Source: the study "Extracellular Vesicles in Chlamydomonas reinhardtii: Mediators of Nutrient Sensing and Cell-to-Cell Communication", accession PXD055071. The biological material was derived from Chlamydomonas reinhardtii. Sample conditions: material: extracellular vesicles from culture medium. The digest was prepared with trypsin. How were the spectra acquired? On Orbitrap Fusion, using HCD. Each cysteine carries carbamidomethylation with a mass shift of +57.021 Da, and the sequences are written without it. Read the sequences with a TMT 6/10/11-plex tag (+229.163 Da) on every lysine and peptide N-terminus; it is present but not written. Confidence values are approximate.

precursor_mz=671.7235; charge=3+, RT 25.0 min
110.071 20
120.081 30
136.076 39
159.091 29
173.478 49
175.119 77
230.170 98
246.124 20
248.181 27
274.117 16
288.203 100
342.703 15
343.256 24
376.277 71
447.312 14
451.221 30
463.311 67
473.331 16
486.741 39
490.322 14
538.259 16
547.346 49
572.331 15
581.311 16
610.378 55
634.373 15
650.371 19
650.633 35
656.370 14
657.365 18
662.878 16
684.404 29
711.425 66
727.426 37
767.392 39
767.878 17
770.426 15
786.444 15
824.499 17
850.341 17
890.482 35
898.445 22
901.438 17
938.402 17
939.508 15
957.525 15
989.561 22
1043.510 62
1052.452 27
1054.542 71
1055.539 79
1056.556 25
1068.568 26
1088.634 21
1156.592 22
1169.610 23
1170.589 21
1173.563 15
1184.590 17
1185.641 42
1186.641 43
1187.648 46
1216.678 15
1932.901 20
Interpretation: LAPTDYVVQLHGGGK
Confidence in the match: 99%
Intensity explained: 24%; Bonds covered: 10 of 14; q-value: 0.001; From protein: Apyrase (CHLRE_06g273500v5, A0A2K3DNI0); Species: Chlamydomonas reinhardtii; Measured neutral mass: 2012.149 Da
Interpreted peaks: 376.277 = y1, 490.322 = y3, 547.346 = y4, 684.404 = y5, 342.703 = y5(2+), 343.256 = b1, 727.426 = b5, 890.482 = b6, 989.561 = b7, 1088.634 = b8, 1216.678 = b9, 110.071 = imm(H), 136.076 = imm(Y), 230.170 = whole tag